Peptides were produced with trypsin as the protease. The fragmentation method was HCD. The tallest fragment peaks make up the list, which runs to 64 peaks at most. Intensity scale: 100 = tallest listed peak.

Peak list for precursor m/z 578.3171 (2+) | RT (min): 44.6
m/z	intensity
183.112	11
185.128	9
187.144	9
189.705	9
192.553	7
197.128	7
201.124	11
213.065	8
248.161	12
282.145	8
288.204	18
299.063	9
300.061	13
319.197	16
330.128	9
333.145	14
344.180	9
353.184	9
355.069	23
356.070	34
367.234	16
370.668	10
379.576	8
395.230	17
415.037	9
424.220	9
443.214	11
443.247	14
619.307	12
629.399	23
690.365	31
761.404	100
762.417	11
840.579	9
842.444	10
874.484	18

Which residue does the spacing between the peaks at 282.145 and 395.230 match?
The two peaks differ by 113.085; this matches leucine or isoleucine (L/I), residue mass 113.084.

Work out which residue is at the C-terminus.
Lysine, i.e. K.

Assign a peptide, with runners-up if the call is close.
[-17.0265]-QVALAEEIATK - confident

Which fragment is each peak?
183.112: a2+
248.161: y2+
282.145: b3+
319.197: y3+
330.128: int AEE
367.234: a4+
395.230: b4+
443.214: int LAEE
690.365: y6+
761.404: y7+
874.484: y8+

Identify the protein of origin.
FusA/NodT family protein (CT0376, Q8KFF1), residues 161 to 171.

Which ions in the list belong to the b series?
b3 and b4.